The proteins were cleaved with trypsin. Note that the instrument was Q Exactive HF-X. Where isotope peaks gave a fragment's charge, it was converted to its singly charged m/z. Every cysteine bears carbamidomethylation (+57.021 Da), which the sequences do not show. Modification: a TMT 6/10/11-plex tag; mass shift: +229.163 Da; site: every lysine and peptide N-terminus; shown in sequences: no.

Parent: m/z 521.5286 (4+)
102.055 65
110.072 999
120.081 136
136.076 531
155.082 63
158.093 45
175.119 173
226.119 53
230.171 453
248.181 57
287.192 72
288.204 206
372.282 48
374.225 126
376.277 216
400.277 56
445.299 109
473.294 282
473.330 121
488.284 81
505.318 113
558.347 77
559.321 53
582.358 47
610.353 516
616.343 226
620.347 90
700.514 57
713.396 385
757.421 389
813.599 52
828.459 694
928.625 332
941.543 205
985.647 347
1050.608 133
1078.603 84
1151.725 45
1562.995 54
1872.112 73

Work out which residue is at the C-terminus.
Arginine (R).

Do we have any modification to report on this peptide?
Negative.

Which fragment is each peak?
102.055 → immonium E
110.072 → immonium H
120.081 → immonium F
136.076 → immonium Y
155.082 → int(PG)
158.093 → y1-NH3
175.119 → y1
226.119 → int(PGA)
230.171 → intact tag
287.192 → b1
288.204 → y2
374.225 → b2
445.299 → a3
473.294 → b3
488.284 → y4
559.321 → y5
582.358 → a4
610.353 → b4
616.343 → y6
713.396 → y7
757.421 → b5
828.459 → b6
941.543 → b7
1050.608 → a8
1078.603 → b8

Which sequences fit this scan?
GSVHFALHYEPGAAELR [99%]

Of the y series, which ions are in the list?
y1, y2, y4, y5, y6 and y7.

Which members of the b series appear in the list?
b1, b2, b3, b4, b5, b6, b7 and b8.